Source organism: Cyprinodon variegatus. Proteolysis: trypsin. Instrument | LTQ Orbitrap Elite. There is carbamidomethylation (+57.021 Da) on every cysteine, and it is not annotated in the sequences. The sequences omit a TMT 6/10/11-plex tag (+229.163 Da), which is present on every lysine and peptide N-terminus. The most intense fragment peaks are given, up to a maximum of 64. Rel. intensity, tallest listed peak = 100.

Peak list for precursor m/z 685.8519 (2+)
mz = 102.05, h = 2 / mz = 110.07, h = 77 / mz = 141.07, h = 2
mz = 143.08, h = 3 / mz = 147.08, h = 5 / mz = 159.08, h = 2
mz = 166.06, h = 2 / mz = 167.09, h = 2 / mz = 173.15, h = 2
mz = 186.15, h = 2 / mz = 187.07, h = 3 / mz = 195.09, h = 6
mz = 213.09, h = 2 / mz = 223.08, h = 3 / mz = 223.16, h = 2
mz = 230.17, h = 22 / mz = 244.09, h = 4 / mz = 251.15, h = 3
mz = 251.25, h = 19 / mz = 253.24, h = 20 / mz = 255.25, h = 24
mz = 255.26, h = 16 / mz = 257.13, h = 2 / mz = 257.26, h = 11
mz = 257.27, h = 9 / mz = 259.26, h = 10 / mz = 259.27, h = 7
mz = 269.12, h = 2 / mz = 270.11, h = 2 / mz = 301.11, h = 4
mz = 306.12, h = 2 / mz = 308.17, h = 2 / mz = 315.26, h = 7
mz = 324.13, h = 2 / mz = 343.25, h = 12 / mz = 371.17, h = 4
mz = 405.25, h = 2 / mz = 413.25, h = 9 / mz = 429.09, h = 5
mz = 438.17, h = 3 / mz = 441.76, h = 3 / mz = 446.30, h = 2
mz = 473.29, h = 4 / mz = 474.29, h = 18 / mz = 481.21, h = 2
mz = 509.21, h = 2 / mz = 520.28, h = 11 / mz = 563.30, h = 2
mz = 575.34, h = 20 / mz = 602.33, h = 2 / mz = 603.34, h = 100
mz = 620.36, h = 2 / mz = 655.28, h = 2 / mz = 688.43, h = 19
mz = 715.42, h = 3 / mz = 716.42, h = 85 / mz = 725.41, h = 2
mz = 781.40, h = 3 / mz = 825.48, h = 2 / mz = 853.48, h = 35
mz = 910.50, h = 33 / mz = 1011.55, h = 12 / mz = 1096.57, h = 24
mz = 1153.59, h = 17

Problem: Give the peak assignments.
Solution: 102.05 is imm E, 110.07 is imm H, 143.08 is int. AA, 147.08 is y2, 159.08 is int. GE-CO, 167.09 is int. HG-CO, 187.07 is int. GE, 195.09 is int. HG, 223.16 is int. LH-CO, 230.17 is tag ion, 244.09 is int. GEG, 251.15 is int. LH, 257.13 is y4-H2O, 301.11 is int. GEGG, 306.12 is int. HGE-H2O, 308.17 is int. LHG, 315.26 is a1, 324.13 is int. HGE, 343.25 is b1, 446.30 is a2, 474.29 is b2, 520.28 is b7++, 575.34 is a3, 603.34 is b3, 655.28 is y8, 688.43 is a4, 716.42 is b4, 825.48 is a5, 853.48 is b5, 910.50 is b6, 1096.57 is b8, 1153.59 is b9

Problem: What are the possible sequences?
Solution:
- LMELHGEGGAAG | 99%